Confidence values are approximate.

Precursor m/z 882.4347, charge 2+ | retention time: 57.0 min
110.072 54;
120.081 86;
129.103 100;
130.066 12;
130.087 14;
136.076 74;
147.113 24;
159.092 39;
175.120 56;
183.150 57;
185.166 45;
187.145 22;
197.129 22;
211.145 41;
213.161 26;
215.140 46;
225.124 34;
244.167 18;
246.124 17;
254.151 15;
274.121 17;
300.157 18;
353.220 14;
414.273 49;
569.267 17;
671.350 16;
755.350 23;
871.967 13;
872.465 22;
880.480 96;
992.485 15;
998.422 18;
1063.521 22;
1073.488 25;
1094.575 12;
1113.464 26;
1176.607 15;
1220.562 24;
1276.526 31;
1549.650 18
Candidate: GLYPLFGESEPDNAVR
How sure: 90%
Elemental formula: C79H118N20O26
Calculated monoisotopic mass: 1762.8526 Da
Precursor error: +1.3 ppm
Share of listed intensity explained: 22%
Observed mass: 1762.855 Da
Stretches of unproven order: G1-L5, G7-E10, P11-V15
Interpreted peaks:
  120.081 immonium F
  136.076 immonium Y
  175.120 y1
  1073.488 y10
  1220.562 y11
  671.350 y6
Likely also present: LVSWYDNEWGYSSR (2+), giving b2 213.161, y5 569.267, y6 755.350, y9 1113.464, y10 1276.526

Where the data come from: Protease used: trypsin. Fragmentation used: HCD.